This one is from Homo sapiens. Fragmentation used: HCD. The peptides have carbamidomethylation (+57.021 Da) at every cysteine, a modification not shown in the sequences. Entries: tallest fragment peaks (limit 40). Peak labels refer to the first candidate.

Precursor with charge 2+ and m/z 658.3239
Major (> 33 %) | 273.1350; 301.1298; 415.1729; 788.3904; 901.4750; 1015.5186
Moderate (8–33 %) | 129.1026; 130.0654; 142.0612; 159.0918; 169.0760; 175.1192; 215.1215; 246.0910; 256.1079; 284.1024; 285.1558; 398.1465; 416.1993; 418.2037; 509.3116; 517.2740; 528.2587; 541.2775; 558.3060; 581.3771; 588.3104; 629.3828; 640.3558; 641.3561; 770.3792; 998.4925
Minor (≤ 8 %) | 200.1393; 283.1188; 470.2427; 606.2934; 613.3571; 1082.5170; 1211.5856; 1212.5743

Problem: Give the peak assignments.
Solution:
W immonium 159.0918
y1 175.1192
a2 273.1350
b2-18 283.1188
b2-17 284.1024
b2 301.1298
b3-17 398.1465
b3 415.1729
y3 418.2037
y4 517.2740
b4 528.2587
y5 588.3104
y7-18 770.3792
y7 788.3904
y8 901.4750
y9-17 998.4925
y9 1015.5186

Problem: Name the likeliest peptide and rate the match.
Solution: NWNIEAAVQDR
Match confidence: 0.99

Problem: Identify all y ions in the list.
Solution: y1, y3, y4, y5, y7, y8 and y9.